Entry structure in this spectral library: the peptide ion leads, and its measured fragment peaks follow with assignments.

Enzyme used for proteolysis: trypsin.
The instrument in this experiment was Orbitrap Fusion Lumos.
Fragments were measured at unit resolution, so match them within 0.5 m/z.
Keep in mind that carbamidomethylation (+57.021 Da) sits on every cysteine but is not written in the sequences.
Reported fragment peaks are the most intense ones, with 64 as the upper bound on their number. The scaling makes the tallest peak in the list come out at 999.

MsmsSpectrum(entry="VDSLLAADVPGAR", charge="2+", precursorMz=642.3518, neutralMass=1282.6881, moz=np.array([284.29,302.34,369.33,397.38,400.38,429.34,476.45,482.34,499.43,500.42,528.34,540.52,543.50,549.45,554.78,571.48,592.44,597.46,600.51,602.46,605.41,611.39,612.27,614.43,624.38,628.67,633.24,638.00,647.10,672.48,679.41,680.19,685.47,699.52,703.65,708.24,715.51,717.47,732.19,734.43,746.40,749.60,756.50,758.67,760.56,767.13,785.58,789.55,793.58,802.27,809.48,811.28,826.52,869.56,871.44,880.48,894.46,912.64,931.60,972.55,982.59,1012.55,1069.60,1086.57]), ab=np.array([94,113,103,134,182,105,89,97,375,84,85,97,88,101,292,90,109,158,84,119,113,297,92,293,111,126,117,84,449,87,88,106,540,104,145,207,86,114,128,171,94,131,999,126,118,107,90,101,97,145,149,87,93,635,110,104,82,92,111,118,119,88,153,114]), label=["b(3)-H2O","b(3)","","b(4)-H2O","y(4)","","","y(5)-NH3","y(5)","","b(5)","","","","","","","","","","","","","y(6)","","","","","","","","","y(7)","","","","","","","","","","y(8)","","","","b(8)","","","","","","","y(9)","","","","","","","y(10)","","y(11)",""])
Estimated probability: 99%

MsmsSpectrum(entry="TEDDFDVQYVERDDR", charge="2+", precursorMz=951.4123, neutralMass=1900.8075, moz=np.array([175.16,203.10,231.15,290.19,405.32,461.23,493.22,540.77,543.31,544.33,561.41,564.36,590.54,608.36,630.38,639.33,648.11,670.18,673.38,705.34,721.68,770.58,772.49,779.11,804.39,822.42,827.89,836.66,890.50,892.57,901.18,906.47,911.68,920.73,929.72,933.69,934.54,935.49,942.73,1005.54,1020.54,1046.48,1063.53,1080.63,1119.56,1152.59,1162.58,1179.64,1234.66,1241.68,1267.63,1277.60,1338.72,1382.67,1424.68,1497.66,1515.72,1540.75,1568.68,1594.76,1612.73,1654.76,1727.76,1745.78]), ab=np.array([180,41,57,480,38,102,48,47,52,36,44,47,999,38,36,41,107,61,89,57,837,49,114,683,48,52,52,289,159,42,45,58,64,37,376,40,62,229,347,108,48,74,257,50,56,147,121,55,38,57,150,148,186,104,76,84,70,104,58,46,974,105,433,142]), label=["y(1)","a(2)","b(2)","y(2)","y(3)","b(4)","","y(8) 2+","y(4)-H2O","","y(4)","","y(9) 2+","b(5)","","","y(10) 2+","","y(5)-NH3","b(6)-H2O","y(11) 2+","","y(6)-NH3","y(12) 2+","b(7)-H2O","b(7)","","y(13) 2+","","","y(14) 2+","","","","","","y(7)-H2O","y(7)-NH3","p-H2O 2+","","","","y(8)-NH3","y(8)","","","y(9)-NH3","y(9)","","","","y(10)-NH3","","","y(11)-NH3","b(12)","","","","b(13)-H2O","b(13)","y(13)-NH3","b(14)",""])
Estimated probability: 99%